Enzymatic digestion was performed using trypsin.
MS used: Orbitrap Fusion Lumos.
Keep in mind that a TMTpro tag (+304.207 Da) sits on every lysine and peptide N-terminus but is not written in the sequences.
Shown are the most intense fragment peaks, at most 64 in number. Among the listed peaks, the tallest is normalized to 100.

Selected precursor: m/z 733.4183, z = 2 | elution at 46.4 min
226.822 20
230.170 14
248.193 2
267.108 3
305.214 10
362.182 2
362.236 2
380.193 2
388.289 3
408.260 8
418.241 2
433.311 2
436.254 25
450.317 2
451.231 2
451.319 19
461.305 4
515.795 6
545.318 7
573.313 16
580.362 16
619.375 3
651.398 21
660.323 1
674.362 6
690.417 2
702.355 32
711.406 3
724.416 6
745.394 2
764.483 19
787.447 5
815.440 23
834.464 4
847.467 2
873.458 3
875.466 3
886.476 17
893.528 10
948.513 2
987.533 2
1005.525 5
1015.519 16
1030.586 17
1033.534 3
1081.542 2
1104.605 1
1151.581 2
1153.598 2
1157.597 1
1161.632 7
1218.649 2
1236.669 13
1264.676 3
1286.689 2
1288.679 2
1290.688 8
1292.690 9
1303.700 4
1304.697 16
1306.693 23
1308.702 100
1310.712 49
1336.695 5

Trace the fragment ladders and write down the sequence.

The precursor appears at m/z 733.4183 with charge 2+; its neutral mass is 1464.822 Da.

y ladder, starting at 19.018 for water plus a proton, read from the C-terminus:
y1 451.319: +432.301 = K(+304.21)
y2 580.362: +129.043 = E
y3 651.398: +71.036 = A
y4 764.483: +113.085 = L/I
y5 893.528: +129.045 = E
y6 1030.586: +137.058 = H
End of the y ladder to MH+: 435.24 = M with the terminal +304.21

b series, N-terminal residue first, counted from a proton (1.007):
b1 436.254: +435.247 = M with the terminal +304.21
b2 573.313: +137.059 = H
b3 702.355: +129.042 = E
b4 815.440: +113.085 = L/I
b5 886.476: +71.036 = A
b6 1015.519: +129.043 = E
Gap from the last b ion to MH+ - H2O: 432.30 = K(+304.21)

The peptide assignment is MHELAEK, for which the calculated mass is 1464.826 Da. The mass differences alone cannot distinguish L from I.

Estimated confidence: 0.99
Assigned peaks:
267.108,int HE
305.214,whole tag
362.182,int HEL-18
380.193,int HEL
408.260,a1
433.311,y1-18
436.254,b1
451.231,int HELA
451.319,y1
515.795,y6(2+)
545.318,a2
573.313,b2
580.362,y2
651.398,y3
674.362,a3
702.355,b3
724.416,precursor-18(2+)
764.483,y4
787.447,a4
815.440,b4
886.476,b5
893.528,y5
1015.519,b6
1030.586,y6